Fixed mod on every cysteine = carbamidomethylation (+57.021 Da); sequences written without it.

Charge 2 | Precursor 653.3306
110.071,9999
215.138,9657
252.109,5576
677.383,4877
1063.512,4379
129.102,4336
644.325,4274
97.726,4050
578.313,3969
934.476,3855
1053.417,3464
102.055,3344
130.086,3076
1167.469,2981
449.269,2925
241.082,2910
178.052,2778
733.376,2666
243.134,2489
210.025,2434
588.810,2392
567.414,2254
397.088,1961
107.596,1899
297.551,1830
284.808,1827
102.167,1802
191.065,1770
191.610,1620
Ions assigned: 449.269 = y4 | 578.313 = y5 | 677.383 = y6 | 934.476 = y8 | 1063.512 = y9 | 588.810 = y10^2 | 243.134 = b2 | 129.102 = y1-H2O | 130.086 = y1-NH3 | 102.055 = a1 | 215.138 = a2 | 644.325 = parent-H2O^2
Match: ELEEQVESSKK (prob. 0.99)
PTMs: none
Molecular formula: C54H92N14O23
Theoretical neutral mass: 1304.6460 Da
Precursor mass error: +0.5 ppm
Intensity explained: 49%
Bond coverage: 6 of 10
Residues the ladder does not order: E4-Q5, S8-K11

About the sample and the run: Source organism: Arabidopsis thaliana. Proteolysis was carried out with trypsin.